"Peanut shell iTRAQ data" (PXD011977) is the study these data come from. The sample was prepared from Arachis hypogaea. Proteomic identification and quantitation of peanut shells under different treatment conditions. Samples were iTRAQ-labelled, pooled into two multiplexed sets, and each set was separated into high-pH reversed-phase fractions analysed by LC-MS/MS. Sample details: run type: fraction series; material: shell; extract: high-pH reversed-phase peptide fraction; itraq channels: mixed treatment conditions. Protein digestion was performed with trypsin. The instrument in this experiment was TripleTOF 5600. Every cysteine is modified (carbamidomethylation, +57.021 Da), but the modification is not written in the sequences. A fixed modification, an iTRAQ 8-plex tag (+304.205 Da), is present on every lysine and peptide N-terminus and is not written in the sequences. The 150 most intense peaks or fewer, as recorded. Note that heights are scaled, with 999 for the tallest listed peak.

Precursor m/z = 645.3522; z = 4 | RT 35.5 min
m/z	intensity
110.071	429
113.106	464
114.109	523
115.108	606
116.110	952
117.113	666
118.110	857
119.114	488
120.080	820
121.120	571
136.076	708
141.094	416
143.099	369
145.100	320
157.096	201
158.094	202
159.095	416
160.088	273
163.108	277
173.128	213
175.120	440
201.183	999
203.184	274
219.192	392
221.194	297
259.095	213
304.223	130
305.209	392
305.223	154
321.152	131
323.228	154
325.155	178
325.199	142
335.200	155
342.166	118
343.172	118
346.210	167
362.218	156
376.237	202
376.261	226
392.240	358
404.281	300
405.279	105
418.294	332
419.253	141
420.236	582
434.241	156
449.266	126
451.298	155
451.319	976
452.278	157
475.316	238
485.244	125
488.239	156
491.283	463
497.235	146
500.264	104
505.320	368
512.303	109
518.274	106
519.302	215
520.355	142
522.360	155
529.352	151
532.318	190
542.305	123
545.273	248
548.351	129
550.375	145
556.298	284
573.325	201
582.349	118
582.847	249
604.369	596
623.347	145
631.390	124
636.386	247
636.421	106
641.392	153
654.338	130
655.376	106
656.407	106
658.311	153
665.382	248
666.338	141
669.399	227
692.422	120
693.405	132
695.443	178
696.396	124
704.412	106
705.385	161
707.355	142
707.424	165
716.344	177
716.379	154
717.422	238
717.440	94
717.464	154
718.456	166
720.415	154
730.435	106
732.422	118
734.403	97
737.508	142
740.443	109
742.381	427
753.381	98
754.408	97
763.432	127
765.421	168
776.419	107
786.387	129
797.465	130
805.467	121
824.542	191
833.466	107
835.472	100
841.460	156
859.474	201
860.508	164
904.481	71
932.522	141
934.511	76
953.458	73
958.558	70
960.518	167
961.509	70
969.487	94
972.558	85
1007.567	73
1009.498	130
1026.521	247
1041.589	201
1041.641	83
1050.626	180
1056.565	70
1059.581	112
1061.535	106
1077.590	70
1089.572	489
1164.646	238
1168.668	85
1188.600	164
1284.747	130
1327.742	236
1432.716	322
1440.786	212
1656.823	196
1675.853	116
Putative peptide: KSPENFQIGQVWAFYR
P(correct): 90%
Elemental formula: C107[13C]14H180N30[15N]2O30
Calculated mass: 2577.3954 Da
Error: -6.1 ppm
Share of listed intensity explained: 27%
Measured neutral mass: 2577.380 Da
Assignments: reporter ion = 113.106 | reporter ion = 114.109 | reporter ion = 115.108 | reporter ion = 116.110 | reporter ion = 117.113 | reporter ion = 118.110 | reporter ion = 119.114 | reporter ion = 121.120 | imm(Y) = 136.076 | y1-NH3 = 158.094 | imm(W) = 159.095 | y1 = 175.120 | y2-NH3 = 321.152 | y3 = 485.244 | y4 = 556.298 | b5 2+ = 582.847 | b7 2+ = 720.415 | b1 = 737.508 | y5 = 742.381 | b9 2+ = 805.467 | b2 = 824.542 | y7 = 969.487 | y8-NH3 = 1009.498 | y8 = 1026.521 | b4 = 1050.626